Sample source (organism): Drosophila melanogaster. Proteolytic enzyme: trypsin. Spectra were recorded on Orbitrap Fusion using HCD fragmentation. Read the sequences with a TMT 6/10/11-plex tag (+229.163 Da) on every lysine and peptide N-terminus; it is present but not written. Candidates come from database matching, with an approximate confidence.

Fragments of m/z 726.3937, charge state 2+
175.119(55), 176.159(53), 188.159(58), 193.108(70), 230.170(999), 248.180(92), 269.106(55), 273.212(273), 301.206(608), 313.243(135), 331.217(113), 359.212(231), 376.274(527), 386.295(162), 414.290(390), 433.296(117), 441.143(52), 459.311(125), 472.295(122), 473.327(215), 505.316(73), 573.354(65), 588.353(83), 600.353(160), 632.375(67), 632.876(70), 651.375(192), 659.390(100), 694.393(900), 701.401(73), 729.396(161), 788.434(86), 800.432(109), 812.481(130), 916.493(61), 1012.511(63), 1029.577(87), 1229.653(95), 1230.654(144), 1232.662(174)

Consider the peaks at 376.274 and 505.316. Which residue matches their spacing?
The match is glutamate (E): gap 129.042, residue mass 129.043.

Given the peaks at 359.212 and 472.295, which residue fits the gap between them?
They sit 113.083 apart, and that matches leucine or isoleucine (L/I) (residue mass 113.084).

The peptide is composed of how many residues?
A total of 8 residues.

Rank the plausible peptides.
ELQEAM[Oxidation]EK, probability 0.99

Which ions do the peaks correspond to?
230.17 whole tag; 331.22 a1; 359.21 b1; 376.27 y1; 472.30 b2; 505.32 y2; 588.35 y3-CH4SO; 600.35 b3; 659.39 y4-CH4SO; 694.39 prec-CH4SO++; 701.40 a4; 729.40 b4; 788.43 y5-CH4SO; 800.43 b5; 916.49 y6-CH4SO; 1012.51 b7-CH4SO; 1029.58 y7-CH4SO

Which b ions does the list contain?
b1, b2, b3, b4 and b5.

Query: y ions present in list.
y1 and y2.